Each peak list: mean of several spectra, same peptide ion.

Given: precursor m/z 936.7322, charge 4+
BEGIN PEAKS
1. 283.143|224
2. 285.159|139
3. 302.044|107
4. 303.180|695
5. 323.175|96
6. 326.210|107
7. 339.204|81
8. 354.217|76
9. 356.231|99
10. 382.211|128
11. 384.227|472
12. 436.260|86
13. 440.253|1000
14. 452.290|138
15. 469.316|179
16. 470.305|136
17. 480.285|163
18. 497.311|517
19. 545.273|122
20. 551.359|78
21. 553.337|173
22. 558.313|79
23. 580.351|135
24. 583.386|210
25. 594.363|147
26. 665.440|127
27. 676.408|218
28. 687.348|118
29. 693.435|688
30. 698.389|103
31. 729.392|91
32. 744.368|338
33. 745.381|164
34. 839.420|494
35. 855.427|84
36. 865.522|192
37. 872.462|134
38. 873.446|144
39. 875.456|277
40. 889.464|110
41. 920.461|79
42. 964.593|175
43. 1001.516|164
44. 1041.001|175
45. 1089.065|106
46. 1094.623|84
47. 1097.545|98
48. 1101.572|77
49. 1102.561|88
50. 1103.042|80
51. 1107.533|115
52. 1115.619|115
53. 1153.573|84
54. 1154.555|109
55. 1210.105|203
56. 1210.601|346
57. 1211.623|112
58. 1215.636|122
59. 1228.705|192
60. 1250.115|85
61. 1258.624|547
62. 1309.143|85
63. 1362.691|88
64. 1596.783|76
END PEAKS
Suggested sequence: LLKDIPGQVYTPPQLGTYYYAFNTQKGPTADQR 99%
Molecular formula: C172H259N43O51
Bonds covered: 17 of 32
Protein's organism: Escherichia coli
Fragment annotation:
BEGIN PEAKS
1. 283.143|224 [int. PGQ]
2. 285.159|139 [int. GQV]
3. 302.044|107 [n/a]
4. 303.180|695 [y2]
5. 323.175|96 [int. PPQ]
6. 326.210|107 [n/a]
7. 339.204|81 [int. PQL]
8. 354.217|76 [n/a]
9. 356.231|99 [n/a]
10. 382.211|128 [int. PGQV]
11. 384.227|472 [int. KGPT]
12. 436.260|86 [int. PPQL]
13. 440.253|1000 [n/a]
14. 452.290|138 [b4-H2O]
15. 469.316|179 [n/a]
16. 470.305|136 [b4]
17. 480.285|163 [n/a]
18. 497.311|517 [n/a]
19. 545.273|122 [int. PGQVY]
20. 551.359|78 [n/a]
21. 553.337|173 [n/a]
22. 558.313|79 [n/a]
23. 580.351|135 [n/a]
24. 583.386|210 [b5]
25. 594.363|147 [n/a]
26. 665.440|127 [n/a]
27. 676.408|218 [n/a]
28. 687.348|118 [y6]
29. 693.435|688 [n/a]
30. 698.389|103 [n/a]
31. 729.392|91 [n/a]
32. 744.368|338 [y7]
33. 745.381|164 [y7 iso1]
34. 839.420|494 [y22+++]
35. 855.427|84 [n/a]
36. 865.522|192 [b8]
37. 872.462|134 [y8]
38. 873.446|144 [n/a]
39. 875.456|277 [n/a]
40. 889.464|110 [n/a]
41. 920.461|79 [n/a]
42. 964.593|175 [b9]
43. 1001.516|164 [n/a]
44. 1041.001|175 [y18++]
45. 1089.065|106 [n/a]
46. 1094.623|84 [n/a]
47. 1097.545|98 [y19++]
48. 1101.572|77 [y10]
49. 1102.561|88 [y10 iso1]
50. 1103.042|80 [n/a]
51. 1107.533|115 [n/a]
52. 1115.619|115 [n/a]
53. 1153.573|84 [n/a]
54. 1154.555|109 [n/a]
55. 1210.105|203 [y21++]
56. 1210.601|346 [y21++ iso1]
57. 1211.623|112 [n/a]
58. 1215.636|122 [y11]
59. 1228.705|192 [b11]
60. 1250.115|85 [y22-NH3++]
61. 1258.624|547 [y22++]
62. 1309.143|85 [y23++]
63. 1362.691|88 [y12]
64. 1596.783|76 [y14]
END PEAKS

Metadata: Taxonomy: Escherichia coli. Fragmentation used: HCD.